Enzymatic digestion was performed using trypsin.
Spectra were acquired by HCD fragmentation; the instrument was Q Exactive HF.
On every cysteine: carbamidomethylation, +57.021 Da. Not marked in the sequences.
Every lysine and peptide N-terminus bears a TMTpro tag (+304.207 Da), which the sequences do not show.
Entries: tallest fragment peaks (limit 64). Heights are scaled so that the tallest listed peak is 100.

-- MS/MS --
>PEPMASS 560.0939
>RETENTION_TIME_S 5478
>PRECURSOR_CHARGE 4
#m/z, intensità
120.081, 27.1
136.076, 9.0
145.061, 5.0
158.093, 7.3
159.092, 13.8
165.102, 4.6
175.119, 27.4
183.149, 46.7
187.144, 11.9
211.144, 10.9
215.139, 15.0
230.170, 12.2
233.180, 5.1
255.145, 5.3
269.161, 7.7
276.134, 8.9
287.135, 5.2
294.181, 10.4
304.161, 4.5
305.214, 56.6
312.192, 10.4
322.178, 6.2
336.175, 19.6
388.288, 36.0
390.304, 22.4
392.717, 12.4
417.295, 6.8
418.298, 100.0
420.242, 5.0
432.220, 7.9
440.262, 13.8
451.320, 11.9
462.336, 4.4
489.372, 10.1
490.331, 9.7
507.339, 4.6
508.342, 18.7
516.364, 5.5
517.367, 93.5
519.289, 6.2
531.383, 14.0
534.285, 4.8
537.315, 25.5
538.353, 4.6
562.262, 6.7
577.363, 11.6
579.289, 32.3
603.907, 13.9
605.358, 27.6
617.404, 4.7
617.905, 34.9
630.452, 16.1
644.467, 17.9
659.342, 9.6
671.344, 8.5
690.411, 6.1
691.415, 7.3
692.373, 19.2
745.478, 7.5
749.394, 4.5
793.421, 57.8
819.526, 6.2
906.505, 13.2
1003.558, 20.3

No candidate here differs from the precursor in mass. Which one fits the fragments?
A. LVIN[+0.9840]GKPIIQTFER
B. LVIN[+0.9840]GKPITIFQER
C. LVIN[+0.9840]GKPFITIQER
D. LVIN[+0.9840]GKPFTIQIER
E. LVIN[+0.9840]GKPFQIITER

Answer: B
The b and y ion matches total 10 for A, 13 for B, 10 for C, 9 for D and 9 for E.

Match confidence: 99%
Fragment assignments:
- y1, 175.119
- y2, 304.161
- y3, 432.220
- y4, 579.289
- y5, 692.373
- y6, 793.421
- y7, 906.505
- y8, 1003.558
- b1, 418.298
- b2, 517.367
- b3, 630.452
- b4, 745.478
- b6^2+, 617.905
- y1-17, 158.093
- y2-17, 287.135
- y4-17, 562.262
- a1, 390.304
- a2, 489.372
- int(PI-28), 183.149
- int(IT-28), 187.144
- int(PI), 211.144
- int(IT), 215.139
- int(FQ), 276.134
- int(PIT-18), 294.181
- int(PIT), 312.192
- int(GK-28), 462.336
- int(GK), 490.331
- int(N[+0.9840]GK), 605.358
- immonium F, 120.081
- cleaved tag, 305.214